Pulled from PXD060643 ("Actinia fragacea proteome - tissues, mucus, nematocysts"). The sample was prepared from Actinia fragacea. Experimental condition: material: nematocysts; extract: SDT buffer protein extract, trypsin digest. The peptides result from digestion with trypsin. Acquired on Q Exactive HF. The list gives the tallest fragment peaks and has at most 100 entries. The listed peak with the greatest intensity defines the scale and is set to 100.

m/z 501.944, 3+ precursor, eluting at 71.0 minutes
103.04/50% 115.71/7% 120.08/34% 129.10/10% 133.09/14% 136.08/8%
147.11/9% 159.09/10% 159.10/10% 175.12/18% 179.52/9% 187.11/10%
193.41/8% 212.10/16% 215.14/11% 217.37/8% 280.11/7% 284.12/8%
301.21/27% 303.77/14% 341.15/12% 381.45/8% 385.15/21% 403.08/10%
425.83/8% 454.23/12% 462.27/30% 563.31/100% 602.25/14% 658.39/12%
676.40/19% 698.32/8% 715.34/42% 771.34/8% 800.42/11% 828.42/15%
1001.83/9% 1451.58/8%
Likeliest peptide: LPQDFNLLTSSLR
ID confidence: 99%
PTMs: none
Molecular formula: C67H110N18O21
Calculated mass: 1502.8093 Da
Share of listed intensity explained: 53%
Bonds covered: 6 of 12
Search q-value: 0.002
Source protein: Filamin-A-like (LOC116305872, A0A6P8IWE9)
Residues: 2263-2275
Precursor neutral mass: 1502.810 Da
Assignments: y5 at 563.31; b6 at 715.34; imm(F) at 120.08; y4 at 462.27; y6 at 676.40; y1 at 175.12; b7 at 828.42; int PQDFN at 602.25; b4 at 454.23; y6-H2O at 658.39; int PQD at 341.15; int LT at 215.14; a7 at 800.42; b6-NH3 at 698.32